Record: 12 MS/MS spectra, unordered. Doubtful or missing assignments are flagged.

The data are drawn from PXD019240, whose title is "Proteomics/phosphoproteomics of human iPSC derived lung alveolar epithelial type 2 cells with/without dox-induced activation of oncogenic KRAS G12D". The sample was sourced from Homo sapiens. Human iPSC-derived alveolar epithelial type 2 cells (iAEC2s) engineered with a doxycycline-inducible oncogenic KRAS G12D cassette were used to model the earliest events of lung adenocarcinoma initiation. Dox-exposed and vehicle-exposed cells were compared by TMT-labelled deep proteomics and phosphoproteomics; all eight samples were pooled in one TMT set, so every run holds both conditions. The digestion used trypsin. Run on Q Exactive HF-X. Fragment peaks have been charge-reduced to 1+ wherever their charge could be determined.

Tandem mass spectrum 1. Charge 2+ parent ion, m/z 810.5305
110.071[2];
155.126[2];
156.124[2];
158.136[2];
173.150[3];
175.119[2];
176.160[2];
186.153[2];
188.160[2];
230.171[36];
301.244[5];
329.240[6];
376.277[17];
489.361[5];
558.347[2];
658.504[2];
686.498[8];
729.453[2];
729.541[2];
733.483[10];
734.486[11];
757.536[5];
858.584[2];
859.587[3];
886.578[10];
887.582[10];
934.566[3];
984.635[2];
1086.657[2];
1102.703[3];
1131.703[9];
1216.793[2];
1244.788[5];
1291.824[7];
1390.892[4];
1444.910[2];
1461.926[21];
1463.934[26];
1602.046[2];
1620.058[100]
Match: (tmt)-VK(tmt)AEPFIK(tmt) as its M+1 isotope
Est. probability: 99%
Modified residues: a TMT 6/10/11-plex tag on the N-terminus, a TMT 6/10/11-plex tag on K2 and a TMT 6/10/11-plex tag on K8
Share of listed intensity explained: 39%
Bonds covered: 6 of 7
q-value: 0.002
Residues whose order the peaks leave open: P5-F6
Annotation:
* 230.171 = tag ion
* 301.244 = a1
* 329.240 = b1
* 376.277 = y1
* 489.361 = y2
* 558.347 = internal K(tmt)AE
* 658.504 = a2
* 686.498 = b2
* 729.541 = a3
* 733.483 = y4
* 734.486 = y4 isotope
* 757.536 = b3
* 858.584 = a4
* 859.587 = a4 isotope
* 886.578 = b4
* 887.582 = b4 isotope

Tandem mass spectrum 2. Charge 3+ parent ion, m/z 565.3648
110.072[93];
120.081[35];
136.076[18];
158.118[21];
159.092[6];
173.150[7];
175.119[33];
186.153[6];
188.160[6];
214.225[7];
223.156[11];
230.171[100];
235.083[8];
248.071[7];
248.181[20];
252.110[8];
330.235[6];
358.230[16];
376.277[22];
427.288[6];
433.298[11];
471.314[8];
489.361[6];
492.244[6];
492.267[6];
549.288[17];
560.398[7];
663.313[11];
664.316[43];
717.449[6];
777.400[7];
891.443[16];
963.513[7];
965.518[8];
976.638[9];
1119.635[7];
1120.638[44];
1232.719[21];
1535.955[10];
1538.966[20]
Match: (tmt)-QIFVWK(tmt)GK(tmt) as its M+1 isotope
Est. probability: 80%
Lower-ranked matches: anything else - 20%
Annotation:
* 120.081 = imm. F
* 159.092 = imm. W
* 230.171 = tag ion
* 330.235 = a1
* 358.230 = b1
* 376.277 = y1
* 433.298 = y2
* 471.314 = b2
* 717.449 = b4
* 976.638 = y4

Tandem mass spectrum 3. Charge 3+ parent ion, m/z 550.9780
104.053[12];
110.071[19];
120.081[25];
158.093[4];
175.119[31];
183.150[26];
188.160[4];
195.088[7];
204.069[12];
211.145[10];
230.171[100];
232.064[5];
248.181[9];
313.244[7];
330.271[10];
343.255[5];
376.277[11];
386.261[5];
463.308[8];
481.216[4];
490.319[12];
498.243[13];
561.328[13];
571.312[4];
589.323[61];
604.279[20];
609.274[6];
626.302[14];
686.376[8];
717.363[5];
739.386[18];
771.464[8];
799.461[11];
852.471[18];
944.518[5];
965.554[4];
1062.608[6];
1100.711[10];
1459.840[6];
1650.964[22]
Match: (tmt)-MK(succ)PILLQGHER
Est. probability: 90%
Modified residues: a TMT 6/10/11-plex tag on the N-terminus and succinylation on K2
Share of listed intensity explained: 69%
Bonds covered: 7 of 10
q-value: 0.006
Residues whose order the peaks leave open: M1-K2, G8-E10
Annotation:
* 104.053 = imm. M
* 110.071 = imm. H
* 158.093 = y1-17
* 175.119 = y1
* 183.150 = internal PI-28
* 195.088 = internal GH
* 211.145 = internal PI
* 230.171 = tag ion
* 481.216 = y4-17
* 498.243 = y4
* 561.328 = a2
* 571.312 = b2-18
* 589.323 = b2
* 609.274 = y5-17
* 626.302 = y5
* 686.376 = b3
* 739.386 = y6
* 771.464 = a4
* 799.461 = b4
* 852.471 = y7
* 965.554 = y8
* 1062.608 = y9

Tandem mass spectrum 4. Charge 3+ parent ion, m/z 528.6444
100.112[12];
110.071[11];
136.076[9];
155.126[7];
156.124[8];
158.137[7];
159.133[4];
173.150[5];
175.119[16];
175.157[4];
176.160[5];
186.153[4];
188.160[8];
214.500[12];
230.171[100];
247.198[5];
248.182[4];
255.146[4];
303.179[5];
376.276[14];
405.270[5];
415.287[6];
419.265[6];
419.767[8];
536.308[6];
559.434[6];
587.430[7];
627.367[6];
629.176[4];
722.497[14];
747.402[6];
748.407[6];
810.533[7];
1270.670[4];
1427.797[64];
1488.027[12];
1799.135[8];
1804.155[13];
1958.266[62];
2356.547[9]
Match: (tmt)-K(tmt)YSPNC(cam)K(tmt)
Est. probability: 65%
Lower-ranked matches: anything else - 35%
Annotation:
* 136.076 = imm. Y
* 230.171 = tag ion
* 376.276 = y1
* 419.265 = b3^2+
* 536.308 = y2
* 559.434 = a1
* 587.430 = b1
* 722.497 = a2
* 747.402 = y4

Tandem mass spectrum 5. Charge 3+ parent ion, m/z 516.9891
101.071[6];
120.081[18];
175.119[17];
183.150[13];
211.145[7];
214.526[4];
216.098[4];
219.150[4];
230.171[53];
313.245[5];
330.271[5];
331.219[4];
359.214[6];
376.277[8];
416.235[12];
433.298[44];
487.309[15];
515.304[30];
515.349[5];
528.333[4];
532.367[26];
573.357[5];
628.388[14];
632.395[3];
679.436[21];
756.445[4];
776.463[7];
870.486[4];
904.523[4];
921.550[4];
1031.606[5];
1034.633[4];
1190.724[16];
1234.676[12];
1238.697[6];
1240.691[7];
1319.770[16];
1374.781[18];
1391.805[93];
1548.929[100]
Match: NTK(tmt)SPLFVGK(tmt)
Est. probability: 99%
Modified residues: a TMT 6/10/11-plex tag on K3 and a TMT 6/10/11-plex tag on K10
Share of listed intensity explained: 28%
Bonds covered: 6 of 9
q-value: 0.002
Residues whose order the peaks leave open: N1-T2, S4-L6
Annotation:
* 120.081 = imm. F
* 216.098 = b2
* 230.171 = tag ion
* 376.277 = y1
* 433.298 = y2
* 532.367 = y3
* 573.357 = b3
* 679.436 = y4

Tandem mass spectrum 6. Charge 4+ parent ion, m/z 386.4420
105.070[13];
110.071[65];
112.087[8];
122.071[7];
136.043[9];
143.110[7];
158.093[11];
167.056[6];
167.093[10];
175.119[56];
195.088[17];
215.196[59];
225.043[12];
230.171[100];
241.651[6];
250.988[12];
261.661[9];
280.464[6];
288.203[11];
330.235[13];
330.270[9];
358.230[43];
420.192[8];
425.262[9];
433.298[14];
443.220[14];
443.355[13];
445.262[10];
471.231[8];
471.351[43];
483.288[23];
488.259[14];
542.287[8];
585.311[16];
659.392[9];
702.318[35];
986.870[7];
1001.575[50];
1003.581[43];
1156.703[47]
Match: (tmt)-QSTTGHC(cam)VHMR
Est. probability: 99%
Modified residues: a TMT 6/10/11-plex tag on the N-terminus and carbamidomethylation on C7
Share of listed intensity explained: 44%
Bonds covered: 7 of 10
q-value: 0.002
Residues whose order the peaks leave open: T3-G5, H9-M10
Annotation:
* 110.071 = imm. H
* 112.087 = imm. R-17
* 158.093 = y1-17
* 175.119 = y1
* 230.171 = tag ion
* 280.464 = y6^3+
* 330.235 = a1
* 358.230 = b1
* 420.192 = y6^2+
* 443.220 = y3
* 445.262 = b2
* 542.287 = y4
* 702.318 = y5

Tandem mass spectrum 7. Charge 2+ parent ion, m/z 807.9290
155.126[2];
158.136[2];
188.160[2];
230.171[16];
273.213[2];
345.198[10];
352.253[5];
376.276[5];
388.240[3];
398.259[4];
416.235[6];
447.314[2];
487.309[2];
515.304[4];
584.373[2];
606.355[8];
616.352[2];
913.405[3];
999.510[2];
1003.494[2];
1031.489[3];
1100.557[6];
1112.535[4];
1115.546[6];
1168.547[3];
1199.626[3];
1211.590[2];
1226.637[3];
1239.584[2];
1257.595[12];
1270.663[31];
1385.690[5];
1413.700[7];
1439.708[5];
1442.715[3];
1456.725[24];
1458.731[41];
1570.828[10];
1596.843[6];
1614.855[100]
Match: (tmt)-DAVTYTEHAK(tmt) plus a sodium ion in place of a proton (+21.982 Da), site not determined
Est. probability: 90%
Annotation:
* 230.171 = tag ion
* 345.198 = b1
* 376.276 = y1
* 388.240 = a2
* 416.235 = b2
* 447.314 = y2
* 487.309 = a3
* 515.304 = b3
* 584.373 = y3
* 616.352 = b4
* 999.510 = y6
* 1003.494 = a7
* 1031.489 = b7
* 1100.557 = y7
* 1168.547 = b8
* 1199.626 = y8
* 1211.590 = a9
* 1239.584 = b9
* 1270.663 = y9
* 1614.855 = prec

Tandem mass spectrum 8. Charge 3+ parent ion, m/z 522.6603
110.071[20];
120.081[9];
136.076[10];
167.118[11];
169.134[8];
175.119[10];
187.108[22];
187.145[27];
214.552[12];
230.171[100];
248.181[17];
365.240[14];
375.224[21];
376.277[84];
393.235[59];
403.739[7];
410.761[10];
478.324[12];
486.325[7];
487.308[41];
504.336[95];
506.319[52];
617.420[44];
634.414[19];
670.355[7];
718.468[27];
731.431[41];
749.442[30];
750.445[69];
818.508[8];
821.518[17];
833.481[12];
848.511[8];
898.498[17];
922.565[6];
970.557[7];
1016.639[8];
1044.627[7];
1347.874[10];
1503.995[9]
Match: YLK(tmt)DVTLQK(tmt)
Est. probability: 99%
Modified residues: a TMT 6/10/11-plex tag on K3 and a TMT 6/10/11-plex tag on K9
Share of listed intensity explained: 54%
Bonds covered: 6 of 8
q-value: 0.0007
Residues whose order the peaks leave open: Y1-K3
Annotation:
* 136.076 = imm. Y
* 230.171 = tag ion
* 375.224 = b4^2+
* 376.277 = y1
* 486.325 = y2-18
* 487.308 = y2-17
* 504.336 = y2
* 617.420 = y3
* 634.414 = b3
* 718.468 = y4
* 731.431 = b4-18
* 749.442 = b4
* 848.511 = b5
* 1044.627 = b7-18

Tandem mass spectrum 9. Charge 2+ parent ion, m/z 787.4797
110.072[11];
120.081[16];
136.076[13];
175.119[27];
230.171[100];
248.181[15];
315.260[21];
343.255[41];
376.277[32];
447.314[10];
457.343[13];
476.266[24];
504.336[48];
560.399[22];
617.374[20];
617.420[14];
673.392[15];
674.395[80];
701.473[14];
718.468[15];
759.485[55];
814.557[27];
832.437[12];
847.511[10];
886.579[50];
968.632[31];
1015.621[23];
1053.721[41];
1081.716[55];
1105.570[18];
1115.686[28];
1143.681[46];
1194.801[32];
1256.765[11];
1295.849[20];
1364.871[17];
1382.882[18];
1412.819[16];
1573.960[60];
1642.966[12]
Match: unknown

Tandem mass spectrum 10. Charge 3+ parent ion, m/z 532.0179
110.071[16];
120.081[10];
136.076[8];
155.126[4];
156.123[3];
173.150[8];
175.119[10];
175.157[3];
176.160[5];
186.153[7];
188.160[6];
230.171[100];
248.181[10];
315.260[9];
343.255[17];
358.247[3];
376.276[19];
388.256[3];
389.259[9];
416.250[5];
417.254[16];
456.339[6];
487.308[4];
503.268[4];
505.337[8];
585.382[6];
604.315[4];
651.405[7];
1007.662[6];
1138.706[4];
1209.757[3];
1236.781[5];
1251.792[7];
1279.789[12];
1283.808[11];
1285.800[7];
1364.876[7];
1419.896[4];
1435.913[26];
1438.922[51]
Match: (tmt)-LIEK(tmt)FQK(tmt) as its M+1 isotope
Est. probability: 98%
Modified residues: a TMT 6/10/11-plex tag on the N-terminus, a TMT 6/10/11-plex tag on K4 and a TMT 6/10/11-plex tag on K7
Share of listed intensity explained: 39%
Bonds covered: 5 of 6
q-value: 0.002
Residues whose order the peaks leave open: F5-Q6
Annotation:
* 120.081 = imm. F
* 230.171 = tag ion
* 315.260 = a1
* 343.255 = b1
* 376.276 = y1
* 456.339 = b2
* 487.308 = y2-17
* 585.382 = b3
* 651.405 = y3

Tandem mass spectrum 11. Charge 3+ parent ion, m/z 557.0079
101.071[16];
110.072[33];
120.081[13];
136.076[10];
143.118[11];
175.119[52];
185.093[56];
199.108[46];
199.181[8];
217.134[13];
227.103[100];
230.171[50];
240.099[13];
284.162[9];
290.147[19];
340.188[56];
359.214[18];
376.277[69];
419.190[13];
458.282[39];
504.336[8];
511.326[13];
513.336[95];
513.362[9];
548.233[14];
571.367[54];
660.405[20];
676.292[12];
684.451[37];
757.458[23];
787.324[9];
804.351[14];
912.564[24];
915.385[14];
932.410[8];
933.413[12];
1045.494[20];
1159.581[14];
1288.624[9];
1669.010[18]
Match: (tmt)-EVILIDPFHK(tmt)
Est. probability: 99%
Modified residues: a TMT 6/10/11-plex tag on the N-terminus and a TMT 6/10/11-plex tag on K10
Share of listed intensity explained: 46%
Bonds covered: 8 of 9
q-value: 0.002
Residues whose order the peaks leave open: I5-D6
Annotation:
* 110.072 = imm. H
* 120.081 = imm. F
* 230.171 = tag ion
* 359.214 = b1
* 376.277 = y1
* 458.282 = b2
* 513.336 = y2
* 571.367 = b3
* 660.405 = y3
* 684.451 = b4
* 757.458 = y4
* 912.564 = b6
* 1669.010 = prec

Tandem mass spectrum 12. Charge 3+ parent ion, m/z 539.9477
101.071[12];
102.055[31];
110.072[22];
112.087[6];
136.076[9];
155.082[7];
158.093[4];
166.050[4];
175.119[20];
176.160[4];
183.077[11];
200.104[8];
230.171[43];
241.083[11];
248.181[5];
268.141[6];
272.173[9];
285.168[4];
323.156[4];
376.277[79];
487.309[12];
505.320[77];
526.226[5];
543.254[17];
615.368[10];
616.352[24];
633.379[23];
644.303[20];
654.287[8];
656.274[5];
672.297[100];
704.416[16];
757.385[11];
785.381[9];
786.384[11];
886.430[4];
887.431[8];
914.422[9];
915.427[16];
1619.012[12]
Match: QREEEIEAQEK(tmt)
Est. probability: 99%
Modified residues: a TMT 6/10/11-plex tag on K11
Share of listed intensity explained: 77%
Bonds covered: 8 of 10
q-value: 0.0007
Residues whose order the peaks leave open: Q1-R2
Annotation:
* 101.071 = a1
* 102.055 = imm. E
* 112.087 = imm. R-17
* 200.104 = internal AQ
* 230.171 = tag ion
* 268.141 = b2-17
* 285.168 = b2
* 376.277 = y1
* 487.309 = y2-18
* 505.320 = y2
* 526.226 = b4-17
* 543.254 = b4
* 615.368 = y3-18
* 616.352 = y3-17
* 633.379 = y3
* 644.303 = a5
* 654.287 = b5-18
* 672.297 = b5
* 704.416 = y4
* 757.385 = a6
* 785.381 = b6
* 886.430 = a7
* 914.422 = b7